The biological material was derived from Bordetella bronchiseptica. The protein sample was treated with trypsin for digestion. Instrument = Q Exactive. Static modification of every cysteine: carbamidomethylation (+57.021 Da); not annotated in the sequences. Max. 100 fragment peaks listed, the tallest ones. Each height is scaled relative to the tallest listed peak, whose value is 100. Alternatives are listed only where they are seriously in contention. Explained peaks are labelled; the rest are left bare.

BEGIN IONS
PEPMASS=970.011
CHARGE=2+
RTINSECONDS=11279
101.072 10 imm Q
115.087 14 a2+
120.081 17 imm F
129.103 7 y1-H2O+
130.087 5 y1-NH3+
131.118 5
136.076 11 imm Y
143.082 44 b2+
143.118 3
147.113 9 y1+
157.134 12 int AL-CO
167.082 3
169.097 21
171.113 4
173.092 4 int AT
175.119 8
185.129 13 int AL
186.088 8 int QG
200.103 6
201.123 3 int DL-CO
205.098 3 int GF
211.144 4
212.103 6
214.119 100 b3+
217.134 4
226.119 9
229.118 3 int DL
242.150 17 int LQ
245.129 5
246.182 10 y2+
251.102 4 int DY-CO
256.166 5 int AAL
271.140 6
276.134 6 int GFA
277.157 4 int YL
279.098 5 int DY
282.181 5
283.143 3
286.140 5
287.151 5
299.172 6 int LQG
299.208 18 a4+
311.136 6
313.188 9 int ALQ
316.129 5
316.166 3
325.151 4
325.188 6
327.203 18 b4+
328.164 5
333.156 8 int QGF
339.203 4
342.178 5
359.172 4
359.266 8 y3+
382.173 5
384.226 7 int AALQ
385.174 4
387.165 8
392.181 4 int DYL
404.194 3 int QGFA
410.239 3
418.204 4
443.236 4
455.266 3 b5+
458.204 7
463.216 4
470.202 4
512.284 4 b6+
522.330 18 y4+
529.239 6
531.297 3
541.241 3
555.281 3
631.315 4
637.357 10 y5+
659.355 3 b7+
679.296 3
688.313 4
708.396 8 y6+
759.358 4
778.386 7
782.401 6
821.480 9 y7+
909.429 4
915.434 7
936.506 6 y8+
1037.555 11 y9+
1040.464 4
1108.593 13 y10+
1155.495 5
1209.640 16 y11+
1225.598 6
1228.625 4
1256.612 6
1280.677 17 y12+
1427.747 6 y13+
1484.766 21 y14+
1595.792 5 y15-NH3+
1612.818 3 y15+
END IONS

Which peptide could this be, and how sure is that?
AAALQGFATATDLADYLVK
Probability: 99%
Not ruled out: none

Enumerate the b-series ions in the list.
b2, b3, b4, b5, b6 and b7.